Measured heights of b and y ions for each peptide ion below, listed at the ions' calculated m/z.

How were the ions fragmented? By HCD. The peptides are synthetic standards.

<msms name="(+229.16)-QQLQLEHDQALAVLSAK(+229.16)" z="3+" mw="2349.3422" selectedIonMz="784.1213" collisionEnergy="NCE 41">
<mass_to_charge>358.229 376.276 447.313 486.287 534.345 553.811 599.371 611.325 647.429 675.354 710.873 727.430 746.497 767.415 802.933 817.534 840.514 930.619 952.526 969.557 1001.656 1106.616 1129.714 1221.642 1244.741</mass_to_charge>
<RelativeIntensity>0.220 0.460 0.350 0.440 0.680 0.270 0.390 1.000 0.550 0.690 0.430 0.740 0.240 0.060 0.030 0.270 0.370 0.100 0.030 0.540 0.040 0.020 0.010 0.030 0.010</RelativeIntensity>
<ann>"b1" "y1" "y2" "b2" "y3" "b7++" "b3" "b8++" "y4" "b9++" "b10++" "b4" "y5" "b11++" "b12++" "y6" "b5" "y7" "b15++" "b6" "y8" "b7" "y9" "b8" "y10"</ann>
</msms>

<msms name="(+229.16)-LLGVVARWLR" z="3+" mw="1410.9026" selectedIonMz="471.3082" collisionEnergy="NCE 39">
<mass_to_charge>175.119 288.203 315.695 343.254 351.214 400.748 450.282 456.338 469.821 474.282 478.793 513.360 535.335 562.861 612.428 619.403 701.421 711.497 782.534 800.489 956.579 1069.663</mass_to_charge>
<RelativeIntensity>0.680 0.080 0.020 0.250 0.030 0.020 0.030 0.150 0.510 0.300 0.090 1.000 0.310 0.180 0.700 0.220 0.030 0.140 0.030 0.050 0.030 0.010</RelativeIntensity>
<ann>"y1" "y2" "y4++" "b1" "y5++" "y6++" "y7++" "b2" "b7++" "y3" "y8++" "b3" "y9++" "b8++" "b4" "b9++" "y5" "b5" "b6" "y6" "y8" "y9"</ann>
</msms>

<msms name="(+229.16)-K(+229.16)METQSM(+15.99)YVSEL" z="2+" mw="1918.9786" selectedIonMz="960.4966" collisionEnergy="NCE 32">
<mass_to_charge>261.145 348.177 447.245 582.328 587.428 655.846 718.469 737.378 786.912 830.428 847.511 894.949 948.559 1076.617 1163.649 1310.685 1473.748 1572.817</mass_to_charge>
<RelativeIntensity>0.020 0.060 0.010 0.400 0.090 0.930 0.030 1.000 0.570 0.290 0.090 0.120 0.060 0.120 0.080 0.050 0.020 0.020</RelativeIntensity>
<ann>"y2" "y3" "y4" "b6++" "b1" "b7++" "b2" "b8++" "b9++" "b10++" "b3" "b11++" "b4" "b5" "b6" "b7" "b8" "b9"</ann>
</msms>

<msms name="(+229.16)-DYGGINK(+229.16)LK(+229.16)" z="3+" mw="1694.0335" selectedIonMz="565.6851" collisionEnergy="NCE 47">
<mass_to_charge>345.197 376.276 423.812 480.834 489.360 508.260 537.376 565.282 565.887 594.397 603.848 622.303 660.390 675.929 735.387 849.430 960.661</mass_to_charge>
<RelativeIntensity>1.000 0.650 0.030 0.040 0.280 0.140 0.020 0.150 0.030 0.040 0.050 0.370 0.020 0.070 0.130 0.160 0.020</RelativeIntensity>
<ann>"b1" "y1" "y3++" "y4++" "y2" "b2" "y5++" "b3" "y6++" "y7++" "b7++" "b4" "b8++" "y8++" "b5" "b6" "y4"</ann>
</msms>

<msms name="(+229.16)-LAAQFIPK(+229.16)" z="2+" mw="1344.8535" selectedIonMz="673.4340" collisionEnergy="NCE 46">
<mass_to_charge>343.254 376.276 414.291 473.328 485.328 586.413 613.387 733.481 760.456 873.540</mass_to_charge>
<RelativeIntensity>0.640 0.280 0.630 1.000 0.560 0.070 0.820 0.050 0.220 0.030</RelativeIntensity>
<ann>"b1" "y1" "b2" "y2" "b3" "y3" "b4" "y4" "b5" "b6"</ann>
</msms>

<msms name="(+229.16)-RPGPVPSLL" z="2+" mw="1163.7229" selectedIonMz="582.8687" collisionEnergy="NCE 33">
<mass_to_charge>132.102 245.186 319.203 332.218 368.737 386.271 417.263 429.271 460.779 517.321 540.346 625.392 637.398 736.467 779.466 920.552 1033.636</mass_to_charge>
<RelativeIntensity>0.070 0.220 0.030 0.050 0.330 0.260 0.230 0.580 0.760 1.000 0.030 0.020 0.020 0.380 0.130 0.110 0.040</RelativeIntensity>
<ann>"y1" "y2" "b4++" "y3" "b5++" "b1" "b6++" "y4" "b7++" "b8++" "b3" "y6" "b4" "b5" "y8" "b7" "b8"</ann>
</msms>

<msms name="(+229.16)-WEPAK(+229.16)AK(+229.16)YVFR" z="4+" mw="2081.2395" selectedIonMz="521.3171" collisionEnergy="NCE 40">
<mass_to_charge>175.119 322.187 416.250 421.256 500.316 506.811 513.326 535.824 545.292 554.671 556.340 571.342 584.319 587.694 636.717 769.485 834.006</mass_to_charge>
<RelativeIntensity>1.000 0.130 0.210 0.060 0.290 0.090 0.490 0.070 0.360 0.220 0.170 0.070 0.090 0.240 0.220 0.250 0.080</RelativeIntensity>
<ann>"y1" "y2" "b1" "y3" "b7+++" "y6++" "y9+++" "b5++" "b2" "b8+++" "y10+++" "b6++" "y4" "b9+++" "b10+++" "y9++" "y10++"</ann>
</msms>

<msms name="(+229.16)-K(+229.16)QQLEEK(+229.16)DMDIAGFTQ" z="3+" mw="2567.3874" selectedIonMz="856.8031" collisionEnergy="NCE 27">
<mass_to_charge>147.076 248.124 294.218 395.193 422.276 452.214 478.818 523.251 543.340 587.428 607.861 636.335 844.003 909.524 967.037 1023.579 1059.098 1087.608 1161.143</mass_to_charge>
<RelativeIntensity>0.885 1.000 0.066 0.082 0.066 0.082 0.066 0.148 0.066 0.049 0.049 0.066 0.229 0.098 0.229 0.082 0.098 0.066 0.049</RelativeIntensity>
<ann>"y1" "y2" "b1++" "y3" "b3++" "y4" "b4++" "y5" "b5++" "b1" "b6++" "y6" "b8++" "b9++" "b10++" "b11++" "b12++" "b13++" "b14++"</ann>
</msms>

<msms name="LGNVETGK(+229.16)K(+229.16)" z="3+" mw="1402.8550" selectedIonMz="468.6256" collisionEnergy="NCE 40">
<mass_to_charge>171.113 285.156 367.270 376.276 384.224 395.781 446.305 510.826 560.361 617.382 645.893 790.555 891.603 1020.645</mass_to_charge>
<RelativeIntensity>0.270 0.390 0.060 0.340 0.020 0.410 0.900 1.000 0.280 0.100 0.240 0.040 0.040 0.030</RelativeIntensity>
<ann>"b2" "b3" "y2++" "y1" "b4" "y3++" "y4++" "y5++" "y6++" "y7++" "y8++" "y3" "y4" "y5"</ann>
</msms>

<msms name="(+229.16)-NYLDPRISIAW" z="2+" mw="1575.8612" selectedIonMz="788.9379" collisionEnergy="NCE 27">
<mass_to_charge>344.213 507.276 620.361 686.893 735.387 842.488</mass_to_charge>
<RelativeIntensity>0.020 0.010 0.010 0.010 1.000 0.950</RelativeIntensity>
<ann>"b1" "b2" "b3" "b10++" "b4" "y7"</ann>
</msms>

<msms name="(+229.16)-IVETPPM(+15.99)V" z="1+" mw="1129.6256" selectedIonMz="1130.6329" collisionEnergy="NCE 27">
<mass_to_charge>343.254 362.174 442.323 459.227 560.275 571.365 672.413 769.466 788.386 1013.554</mass_to_charge>
<RelativeIntensity>0.090 0.050 0.140 0.720 0.070 0.320 1.000 0.030 0.020 0.040</RelativeIntensity>
<ann>"b1" "y3" "b2" "y4" "y5" "b3" "b4" "b5" "y7" "b7"</ann>
</msms>

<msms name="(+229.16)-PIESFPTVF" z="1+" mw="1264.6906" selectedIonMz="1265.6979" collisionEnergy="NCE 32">
<mass_to_charge>265.155 327.223 440.307 463.255 569.350 610.324 656.382 803.450 900.503 1001.551 1100.619</mass_to_charge>
<RelativeIntensity>0.020 0.010 0.260 0.050 0.620 0.030 1.000 1.000 0.090 0.270 0.230</RelativeIntensity>
<ann>"y2" "b1" "b2" "y4" "b3" "y5" "b4" "b5" "b6" "b7" "b8"</ann>
</msms>